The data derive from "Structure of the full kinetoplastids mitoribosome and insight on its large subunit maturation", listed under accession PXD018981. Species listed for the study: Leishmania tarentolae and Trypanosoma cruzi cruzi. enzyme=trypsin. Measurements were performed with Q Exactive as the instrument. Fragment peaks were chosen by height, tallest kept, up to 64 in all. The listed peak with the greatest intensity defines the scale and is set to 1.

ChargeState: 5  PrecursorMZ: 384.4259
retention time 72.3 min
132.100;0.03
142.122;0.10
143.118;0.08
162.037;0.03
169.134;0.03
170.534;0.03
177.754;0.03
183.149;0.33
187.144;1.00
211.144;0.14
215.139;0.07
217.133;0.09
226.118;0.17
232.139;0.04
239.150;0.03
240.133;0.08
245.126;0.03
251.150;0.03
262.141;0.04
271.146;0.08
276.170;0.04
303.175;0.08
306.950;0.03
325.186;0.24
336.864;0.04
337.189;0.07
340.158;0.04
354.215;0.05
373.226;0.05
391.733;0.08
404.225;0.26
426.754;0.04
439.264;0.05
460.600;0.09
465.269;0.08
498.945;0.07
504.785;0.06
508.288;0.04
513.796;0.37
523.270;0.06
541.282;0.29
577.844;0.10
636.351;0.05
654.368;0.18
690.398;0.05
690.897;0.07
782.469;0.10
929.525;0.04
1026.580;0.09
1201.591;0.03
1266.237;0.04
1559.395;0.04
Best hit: TIPINPQKPFKLHTAGR
Confidence in the match: confident, 99%
Close rivals: none
Calculated mass: 1917.0949 Da | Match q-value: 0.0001 | Precursor neutral mass: 1917.093 Da
Interpreted peaks: 183.149 -> internal IP-CO, 187.144 -> a2, 211.144 -> internal IP, 215.139 -> b2, 217.133 -> internal PF-CO, 226.118 -> internal PQ, 232.139 -> y2, 245.126 -> internal PF, 251.150 -> internal LH, 262.141 -> y5-H2O^2+, 271.146 -> y5^2+, 276.170 -> internal FK, 303.175 -> y3, 325.186 -> internal PIN, 340.158 -> internal NPQ, 354.215 -> internal PQK, 373.226 -> internal KPF, 391.733 -> y7^2+, 404.225 -> y4, 460.600 -> y12^3+, 465.269 -> y8^2+, 504.785 -> y9-H2O^2+, 513.796 -> y9^2+, 523.270 -> y5-H2O, 541.282 -> y5, 577.844 -> y10^2+, 636.351 -> y6-H2O, 654.368 -> y6, 690.398 -> y12^2+, 690.897 -> y12^2+ isotope, 782.469 -> y7, 929.525 -> y8, 1026.580 -> y9